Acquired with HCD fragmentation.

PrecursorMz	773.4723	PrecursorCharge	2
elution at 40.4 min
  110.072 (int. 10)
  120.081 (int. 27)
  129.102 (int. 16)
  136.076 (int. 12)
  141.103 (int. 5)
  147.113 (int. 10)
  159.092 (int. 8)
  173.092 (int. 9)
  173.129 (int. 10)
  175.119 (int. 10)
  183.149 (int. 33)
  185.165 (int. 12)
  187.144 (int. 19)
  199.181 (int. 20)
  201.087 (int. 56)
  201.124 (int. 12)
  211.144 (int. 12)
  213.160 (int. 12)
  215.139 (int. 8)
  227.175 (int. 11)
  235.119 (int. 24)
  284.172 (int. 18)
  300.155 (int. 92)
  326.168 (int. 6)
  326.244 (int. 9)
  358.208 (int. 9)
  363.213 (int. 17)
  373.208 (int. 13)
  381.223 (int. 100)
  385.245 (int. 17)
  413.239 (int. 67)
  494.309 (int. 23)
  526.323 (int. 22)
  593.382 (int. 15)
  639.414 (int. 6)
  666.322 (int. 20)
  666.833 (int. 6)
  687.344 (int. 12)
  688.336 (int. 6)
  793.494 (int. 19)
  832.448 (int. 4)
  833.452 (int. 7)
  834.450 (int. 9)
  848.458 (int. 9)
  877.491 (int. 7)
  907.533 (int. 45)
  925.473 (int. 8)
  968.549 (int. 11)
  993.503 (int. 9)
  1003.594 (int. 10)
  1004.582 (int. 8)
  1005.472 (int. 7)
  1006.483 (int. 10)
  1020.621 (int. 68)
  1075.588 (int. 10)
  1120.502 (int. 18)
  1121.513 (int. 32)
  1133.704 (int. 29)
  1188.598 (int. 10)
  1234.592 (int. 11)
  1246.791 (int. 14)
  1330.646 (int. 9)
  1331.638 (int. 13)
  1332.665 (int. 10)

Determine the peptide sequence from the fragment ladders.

A neutral mass of 1544.930 Da follows from the precursor at m/z 773.4723 with charge 2+.

y-ion ladder, read starting at the C-terminus, from H2O plus a proton (19.018):
y1 147.113: +128.095 = K
y2 284.172: +137.059 = H
y3 381.223: +97.051 = P
y4 494.309: +113.086 = L/I
y5 593.382: +99.073 = V
y7 793.494: +200.112 = tentatively L/I + S, or T + V, order unknown
y8 907.533: +114.039 = N
y9 1020.621: +113.088 = L/I
y10 1133.704: +113.083 = L/I
y11 1246.791: +113.087 = L/I
MH+ minus the last y ion: 299.15 = tentatively L/I + W, order unknown

From the N-terminus, the b series, with one proton (1.007) as its origin:
b2 201.087: +200.080 = tentatively A + E, order unknown
b3 300.155: +99.068 = V
b4 413.239: +113.084 = L/I
b5 526.323: +113.084 = L/I
b6 639.414: +113.091 = L/I

What the steps support is [200.080 Da]VLLLN[200.112 Da]VLPHK; they leave the rest open. L is written for L/I.

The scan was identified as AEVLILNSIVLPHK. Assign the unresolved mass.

200.080 = AE (calculated 200.080)
200.112 = SI (calculated 200.116)
The peptide's calculated mass is 1544.929 Da.

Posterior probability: 99%
Ion assignments: imm(H) 110.07, y1-H2O+ 129.10, y1+ 147.11, a2+ 173.09, int SI-CO 173.13, int LP-CO 183.15, int VL-CO 185.17, int LI-CO 199.18, b2+ 201.09, int SI 201.12, int LP 211.14, int VL 213.16, int LI 227.18, int PH 235.12, y2+ 284.17, b3+ 300.16, int VLI 326.24, y3-H2O+ 363.21, y3+ 381.22, a4+ 385.25, b4+ 413.24, y4+ 494.31, b5+ 526.32, y5+ 593.38, b6+ 639.41, y7+ 793.49, y8+ 907.53, y9-NH3+ 1003.59, y9+ 1020.62, y10+ 1133.70, y11+ 1246.79